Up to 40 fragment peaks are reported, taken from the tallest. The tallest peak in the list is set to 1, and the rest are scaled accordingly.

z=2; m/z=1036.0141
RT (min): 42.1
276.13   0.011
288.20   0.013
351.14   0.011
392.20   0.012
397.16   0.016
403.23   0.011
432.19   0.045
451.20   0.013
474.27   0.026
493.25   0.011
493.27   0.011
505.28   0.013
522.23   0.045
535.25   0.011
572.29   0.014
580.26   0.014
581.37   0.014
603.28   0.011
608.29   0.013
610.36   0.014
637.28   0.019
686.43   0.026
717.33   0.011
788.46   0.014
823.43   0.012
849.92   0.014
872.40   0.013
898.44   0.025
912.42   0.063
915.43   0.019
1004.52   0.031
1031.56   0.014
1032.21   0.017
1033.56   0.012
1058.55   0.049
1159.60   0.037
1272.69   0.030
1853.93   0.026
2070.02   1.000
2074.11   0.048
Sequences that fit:
- AFGVM(+15.99)GGYITGDAEVIDAIR (confidence 0.90)
Precursor error: +2.2 ppm
Explained intensity: 18%
Cleavages seen: 8 of 19
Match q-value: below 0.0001
From protein: 5-aminolevulinate synthase (CCNA_01417, A0A0H3C6H4)
Position in protein: 249-268
Observed mass: 2070.014 Da
Identified fragments:
276.13	b3
288.20	y2
474.27	y4
522.23	b5
686.43	y6
898.44	y17^2
912.42	b9
1058.55	y10
1159.60	y11
1272.69	y12

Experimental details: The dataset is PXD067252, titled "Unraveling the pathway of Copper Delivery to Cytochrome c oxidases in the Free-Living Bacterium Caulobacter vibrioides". Source organism: Caulobacter vibrioides NA1000. Conditions of this sample: strain: NA1000; material: whole cells. The sample was digested using trypsin. Instrument = timsTOF Pro.